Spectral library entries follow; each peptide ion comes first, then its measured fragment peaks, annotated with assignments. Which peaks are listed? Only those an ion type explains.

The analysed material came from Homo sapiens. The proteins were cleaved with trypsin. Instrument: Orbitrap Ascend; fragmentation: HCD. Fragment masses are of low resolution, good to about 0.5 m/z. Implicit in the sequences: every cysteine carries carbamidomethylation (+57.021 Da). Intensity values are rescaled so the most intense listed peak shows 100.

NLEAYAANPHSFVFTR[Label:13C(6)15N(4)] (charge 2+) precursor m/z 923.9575
[185.11, 12] "y1"|[200.18, 24] "a2"|[228.06, 38] "b2"|[268.14, 10] "y2-H2O"|[286.13, 13] "y2"|[339.18, 23] "b3-H2O"|[357.13, 43] "b3"|[411.22, 10] "b4-NH3"|[428.17, 18] "b4"|[433.26, 13] "y3"|
[500.95, 16] "y8++"|[532.38, 16] "y4"|[591.40, 11] "b5"|[593.30, 10] "y10++"|[662.35, 15] "b6"|[710.33, 13] "y12++"|[766.40, 24] "y6"|[810.52, 27] "y14++"|[1000.60, 100] "y8"|[1001.66, 10] "y8 13C"|
[1064.50, 10] "b10-NH3"|[1114.66, 45] "y9"|[1185.68, 61] "y10"|[1186.53, 10] "y10 13C"|[1256.66, 60] "y11"|[1419.70, 21] "y12"|[1490.80, 36] "y13"|[1619.80, 21] "y14"
Match confidence: firm